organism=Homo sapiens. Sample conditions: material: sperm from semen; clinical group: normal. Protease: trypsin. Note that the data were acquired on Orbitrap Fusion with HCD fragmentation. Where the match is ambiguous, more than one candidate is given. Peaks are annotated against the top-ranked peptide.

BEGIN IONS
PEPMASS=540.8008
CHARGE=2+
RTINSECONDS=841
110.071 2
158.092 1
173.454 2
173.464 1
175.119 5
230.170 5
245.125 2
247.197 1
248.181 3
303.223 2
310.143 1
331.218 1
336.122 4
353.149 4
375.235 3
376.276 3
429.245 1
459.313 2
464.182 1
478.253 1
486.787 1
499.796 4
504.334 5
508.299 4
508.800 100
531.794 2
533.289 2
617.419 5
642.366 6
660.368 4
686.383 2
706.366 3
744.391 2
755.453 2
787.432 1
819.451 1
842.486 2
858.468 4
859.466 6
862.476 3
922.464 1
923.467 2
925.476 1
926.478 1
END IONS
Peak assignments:
  175.119 y1+ +R
  375.235 y3+ +IS
  331.218 b1+ +[+229.1629]-T
  478.253 b2+ +M[+15.9949]
  706.366 b4+ +VE
  819.451 b5+ +I
  158.092 y1-NH3+
  245.125 y2-NH3+
  686.383 y6-CH4SO+
  642.366 b4-CH4SO+
  755.453 b5-CH4SO+
  842.486 b6-CH4SO+
  303.223 a1+
  508.800 precursor-CH4SO++
  531.794 precursor-H2O++
  230.170 cleaved tag
Plausible peptides: {"[+229.1629]-TM[+15.9949]VEISR": "90%"}
Modified residues: a TMT 6/10/11-plex tag on the N-terminus and oxidation on M2
Chemical formula: C42[13C]4H82N11[15N]O15S
Backbone bonds with an ion: 5 of 6
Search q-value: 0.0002
Protein match: Tetratricopeptide repeat protein 38 (TTC38, Q5R3I4)
Protein positions: 95-101
Stretches of unproven order: V3-E4